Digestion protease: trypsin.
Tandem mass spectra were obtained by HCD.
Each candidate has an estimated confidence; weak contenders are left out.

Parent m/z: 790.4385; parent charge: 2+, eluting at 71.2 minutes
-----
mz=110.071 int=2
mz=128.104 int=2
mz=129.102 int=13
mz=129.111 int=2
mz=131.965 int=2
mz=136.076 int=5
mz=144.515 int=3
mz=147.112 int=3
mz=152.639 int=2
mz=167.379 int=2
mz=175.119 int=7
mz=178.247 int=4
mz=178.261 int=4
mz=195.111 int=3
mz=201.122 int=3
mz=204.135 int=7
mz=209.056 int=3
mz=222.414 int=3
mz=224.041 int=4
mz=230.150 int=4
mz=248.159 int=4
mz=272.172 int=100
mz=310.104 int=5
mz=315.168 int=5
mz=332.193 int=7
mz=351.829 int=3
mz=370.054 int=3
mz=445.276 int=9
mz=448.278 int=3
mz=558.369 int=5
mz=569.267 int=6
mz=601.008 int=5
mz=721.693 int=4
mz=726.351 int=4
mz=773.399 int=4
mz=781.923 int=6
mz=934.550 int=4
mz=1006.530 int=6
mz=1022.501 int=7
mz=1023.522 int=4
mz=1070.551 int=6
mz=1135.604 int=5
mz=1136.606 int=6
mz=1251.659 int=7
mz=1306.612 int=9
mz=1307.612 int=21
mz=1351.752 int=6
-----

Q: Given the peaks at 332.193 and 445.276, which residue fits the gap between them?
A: The separation is 113.083, consistent with leucine or isoleucine (L/I) at residue mass 113.084.

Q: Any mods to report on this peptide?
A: No modifications to list.

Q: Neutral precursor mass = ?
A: Take the m/z, subtract 1.00728, multiply what remains by 2, and you get 1578.862 Da.

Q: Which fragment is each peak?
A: 147.112 = y1 +K; 204.135 = y2 +G; 332.193 = y3 +Q; 445.276 = y4 +L; 558.369 = y5 +I; 934.550 = y8 +NYV; 1251.659 = y11 +DTT; 230.150 = b2 +KT; 1022.501 = b9; 1135.604 = b10 +I; 129.102 = y1-H2O; 315.168 = y3-NH3; 781.923 = p-NH3^2; 136.076 = Y immonium; 1136.606 = b10 iso1

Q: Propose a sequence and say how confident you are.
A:
1. KTVDTTNYVILQGK: 99%

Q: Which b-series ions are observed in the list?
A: b2, b9 and b10.

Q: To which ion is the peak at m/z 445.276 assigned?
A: m/z 445.276 is identified as y4, representing the last 4 residues (LQGK), charge 1+.